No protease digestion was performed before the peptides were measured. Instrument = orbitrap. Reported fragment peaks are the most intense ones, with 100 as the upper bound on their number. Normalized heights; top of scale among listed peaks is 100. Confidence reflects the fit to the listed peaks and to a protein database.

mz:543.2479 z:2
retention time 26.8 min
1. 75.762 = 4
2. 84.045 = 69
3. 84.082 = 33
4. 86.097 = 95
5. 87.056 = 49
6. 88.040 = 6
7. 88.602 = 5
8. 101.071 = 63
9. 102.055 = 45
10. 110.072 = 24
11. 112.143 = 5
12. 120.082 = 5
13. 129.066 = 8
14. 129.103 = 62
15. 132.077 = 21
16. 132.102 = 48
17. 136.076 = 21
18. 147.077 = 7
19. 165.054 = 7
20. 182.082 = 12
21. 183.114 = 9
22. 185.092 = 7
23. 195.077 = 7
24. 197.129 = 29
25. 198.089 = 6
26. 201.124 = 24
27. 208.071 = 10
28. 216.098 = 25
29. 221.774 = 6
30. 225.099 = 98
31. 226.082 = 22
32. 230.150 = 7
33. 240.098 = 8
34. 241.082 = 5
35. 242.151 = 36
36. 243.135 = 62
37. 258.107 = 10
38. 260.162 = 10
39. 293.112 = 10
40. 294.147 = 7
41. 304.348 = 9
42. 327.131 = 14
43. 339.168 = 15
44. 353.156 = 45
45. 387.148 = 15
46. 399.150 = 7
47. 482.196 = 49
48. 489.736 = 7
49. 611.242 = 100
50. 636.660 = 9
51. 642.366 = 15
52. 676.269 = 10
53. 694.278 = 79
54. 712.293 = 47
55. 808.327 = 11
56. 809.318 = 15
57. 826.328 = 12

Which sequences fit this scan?
SHQEETNQL
ID confidence: 0.99

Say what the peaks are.
84.05  imm. E-H2O
86.10  imm. L/I
87.06  imm. N
101.07  imm. Q
102.06  imm. E
110.07  imm. H
132.10  y1
198.09  internal TN-H2O
216.10  internal TN
225.10  b2
240.10  internal QE-H2O
242.15  y2-H2O
243.14  y2-NH3
258.11  internal QE
260.16  y2
353.16  b3
387.15  internal QEE
482.20  b4
611.24  b5
694.28  b6-H2O
712.29  b6
808.33  b7-H2O
809.32  b7-NH3
826.33  b7